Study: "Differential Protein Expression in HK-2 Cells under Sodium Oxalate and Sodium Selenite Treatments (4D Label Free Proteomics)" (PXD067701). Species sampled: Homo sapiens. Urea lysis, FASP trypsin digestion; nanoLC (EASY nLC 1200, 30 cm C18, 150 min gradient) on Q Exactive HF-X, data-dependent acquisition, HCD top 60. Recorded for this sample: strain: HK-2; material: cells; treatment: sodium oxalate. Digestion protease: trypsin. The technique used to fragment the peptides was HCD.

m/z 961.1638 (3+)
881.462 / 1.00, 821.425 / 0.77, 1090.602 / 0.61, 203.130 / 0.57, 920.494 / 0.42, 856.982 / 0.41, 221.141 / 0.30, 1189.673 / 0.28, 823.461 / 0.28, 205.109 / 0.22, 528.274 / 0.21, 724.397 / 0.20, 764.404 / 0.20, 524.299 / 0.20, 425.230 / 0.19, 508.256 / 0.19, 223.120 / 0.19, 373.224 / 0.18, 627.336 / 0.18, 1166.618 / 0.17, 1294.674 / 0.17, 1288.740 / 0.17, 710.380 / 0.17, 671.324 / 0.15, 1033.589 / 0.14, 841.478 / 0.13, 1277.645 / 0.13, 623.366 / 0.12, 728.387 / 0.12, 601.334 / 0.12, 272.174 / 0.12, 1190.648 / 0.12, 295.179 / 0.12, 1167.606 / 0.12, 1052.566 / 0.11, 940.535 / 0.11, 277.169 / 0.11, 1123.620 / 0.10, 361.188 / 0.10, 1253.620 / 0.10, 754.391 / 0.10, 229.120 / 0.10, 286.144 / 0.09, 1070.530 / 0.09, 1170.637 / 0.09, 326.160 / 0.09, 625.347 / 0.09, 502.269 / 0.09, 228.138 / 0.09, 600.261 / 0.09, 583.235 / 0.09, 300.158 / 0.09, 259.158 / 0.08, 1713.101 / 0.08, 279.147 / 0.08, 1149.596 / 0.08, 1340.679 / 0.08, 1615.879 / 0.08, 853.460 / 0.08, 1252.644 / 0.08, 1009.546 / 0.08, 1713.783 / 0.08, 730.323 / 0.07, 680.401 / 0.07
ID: GDLENAFLNLVQC(cam)IQNK(carb)PLYFADR
Reliability: low
Precursor neutral mass: 2880.470 Da
Ions assigned:
| m/z | ion |
|---|---|
| 881.46 | y7 |
| 508.26 | y4 |
| 1166.62 | y9 |
| 1294.67 | y10 |
| 671.32 | y5 |
| 1277.65 | y10-17 |
| 1052.57 | y8 |
| 361.19 | y3 |
| 286.14 | b3 |
| 1070.53 | b10-17 |
| 1149.60 | y9-17 |
| 1252.64 | b21-17^2 |